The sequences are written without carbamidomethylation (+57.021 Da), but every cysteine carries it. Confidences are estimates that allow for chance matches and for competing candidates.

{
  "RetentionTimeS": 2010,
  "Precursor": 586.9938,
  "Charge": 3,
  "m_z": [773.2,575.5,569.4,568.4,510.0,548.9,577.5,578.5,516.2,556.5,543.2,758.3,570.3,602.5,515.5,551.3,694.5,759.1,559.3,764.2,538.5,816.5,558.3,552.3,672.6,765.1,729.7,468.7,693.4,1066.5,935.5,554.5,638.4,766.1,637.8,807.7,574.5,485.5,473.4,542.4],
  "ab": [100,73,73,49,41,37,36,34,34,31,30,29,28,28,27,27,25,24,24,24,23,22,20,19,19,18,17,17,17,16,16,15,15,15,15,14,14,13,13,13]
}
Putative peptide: DVSNHVVLAMHALKPK
Assignment confidence: 0.99
Competing matches: none in contention
Mods: none
Theoretical neutral mass: 1757.9611 Da
Error: -0.8 ppm
Protein's organism: Chlamydomonas reinhardtii
Neutral mass: 1757.960 Da
Residues the ladder does not order: H5-V6, V7-A9, P15-K16
Peak assignments: 485.5: y4+ | 556.5: y5+ | 693.4: y6+ | 554.5: y10++ | 672.6: y12++ | 729.7: y13++ | 773.2: y14++ | 548.9: y15+++ | 935.5: b9+ | 468.7: b9++ | 1066.5: b10+ | 602.5: b11++ | 637.8: b12++ | 694.5: b13++ | 758.3: b14++ | 538.5: b15+++ or y5-H2O+

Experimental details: The sample was sourced from Chlamydomonas reinhardtii. Proteins were proteolysed with trypsin. Fragmentation technique: CID. Fragment masses are of low resolution, good to about 0.5 m/z.